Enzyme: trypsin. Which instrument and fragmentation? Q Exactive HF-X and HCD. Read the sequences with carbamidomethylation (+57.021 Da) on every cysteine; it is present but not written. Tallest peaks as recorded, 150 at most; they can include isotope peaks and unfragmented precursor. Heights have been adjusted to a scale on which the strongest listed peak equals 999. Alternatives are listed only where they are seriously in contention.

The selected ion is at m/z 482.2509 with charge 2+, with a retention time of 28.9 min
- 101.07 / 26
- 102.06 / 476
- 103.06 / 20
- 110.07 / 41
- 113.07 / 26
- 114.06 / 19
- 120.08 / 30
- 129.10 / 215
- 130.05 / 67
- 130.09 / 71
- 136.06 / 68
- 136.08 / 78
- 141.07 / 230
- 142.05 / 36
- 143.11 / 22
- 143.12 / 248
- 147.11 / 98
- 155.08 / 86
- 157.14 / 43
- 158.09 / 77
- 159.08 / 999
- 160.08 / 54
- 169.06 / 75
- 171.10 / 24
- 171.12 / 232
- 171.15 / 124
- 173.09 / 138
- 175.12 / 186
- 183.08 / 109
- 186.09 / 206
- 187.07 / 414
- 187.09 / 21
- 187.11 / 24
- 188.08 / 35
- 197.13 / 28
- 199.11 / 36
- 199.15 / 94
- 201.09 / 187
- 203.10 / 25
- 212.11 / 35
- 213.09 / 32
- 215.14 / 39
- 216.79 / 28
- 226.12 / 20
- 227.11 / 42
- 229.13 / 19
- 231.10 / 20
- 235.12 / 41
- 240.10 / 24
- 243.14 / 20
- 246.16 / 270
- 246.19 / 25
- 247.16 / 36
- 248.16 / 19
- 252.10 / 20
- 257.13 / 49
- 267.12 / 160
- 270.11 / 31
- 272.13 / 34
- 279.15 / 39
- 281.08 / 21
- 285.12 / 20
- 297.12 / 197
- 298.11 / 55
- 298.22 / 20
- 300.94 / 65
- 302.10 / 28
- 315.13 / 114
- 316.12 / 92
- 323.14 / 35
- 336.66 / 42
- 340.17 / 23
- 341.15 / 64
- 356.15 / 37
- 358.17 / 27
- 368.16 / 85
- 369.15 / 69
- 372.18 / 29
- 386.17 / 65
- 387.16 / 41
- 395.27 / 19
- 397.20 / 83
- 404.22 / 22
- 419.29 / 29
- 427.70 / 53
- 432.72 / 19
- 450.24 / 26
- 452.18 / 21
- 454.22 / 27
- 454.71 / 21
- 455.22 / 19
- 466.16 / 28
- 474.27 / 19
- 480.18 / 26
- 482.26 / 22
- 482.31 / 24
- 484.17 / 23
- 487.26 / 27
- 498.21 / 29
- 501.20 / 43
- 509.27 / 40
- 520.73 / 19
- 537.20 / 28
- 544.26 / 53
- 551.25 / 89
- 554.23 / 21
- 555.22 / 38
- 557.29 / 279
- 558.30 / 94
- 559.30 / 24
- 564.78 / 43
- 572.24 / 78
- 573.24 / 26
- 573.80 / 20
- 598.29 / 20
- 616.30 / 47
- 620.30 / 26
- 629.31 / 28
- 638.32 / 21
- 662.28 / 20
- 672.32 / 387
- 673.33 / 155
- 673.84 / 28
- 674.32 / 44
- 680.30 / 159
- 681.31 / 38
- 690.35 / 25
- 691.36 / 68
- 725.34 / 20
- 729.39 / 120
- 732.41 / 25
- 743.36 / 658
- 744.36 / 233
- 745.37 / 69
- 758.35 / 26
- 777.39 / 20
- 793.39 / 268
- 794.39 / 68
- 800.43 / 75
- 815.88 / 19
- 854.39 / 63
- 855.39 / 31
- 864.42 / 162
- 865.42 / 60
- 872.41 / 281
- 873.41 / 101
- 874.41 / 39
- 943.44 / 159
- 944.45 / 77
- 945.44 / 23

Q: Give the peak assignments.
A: y1+ (147.11) | y3+ (404.22) | y4+ (551.25) | y5+ (680.30) | y6+ (793.39) | y6++ (397.20) | y7+ (864.42) | y7++ (432.72) | b2+ (171.12) | y1-H2O+ (129.10) | y1-NH3+ (130.09) | y4-CH4SO+ (487.26) | y5-CH4SO+ (616.30) | y5-H2O+ (662.28) | y6-CH4SO+ (729.39) | a2+ (143.12) | imm Q (101.07) | imm E (102.06) | imm E M+1 (103.06) | y5+ M+1 (681.31) | y6+ M+1 (794.39) | y7+ M+1 (865.42)

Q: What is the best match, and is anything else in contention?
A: VALEM(ox)QEK 0.99

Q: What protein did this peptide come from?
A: Asp23/Gls24 family envelope stress response protein (MX635_06950, A0AAW8RB88, Carnobacterium divergens), residues 90 to 97 (not unique: other genes encoding it, 1).

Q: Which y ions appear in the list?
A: y1, y3, y4, y5, y6 and y7.

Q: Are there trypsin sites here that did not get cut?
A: The peptide contains none.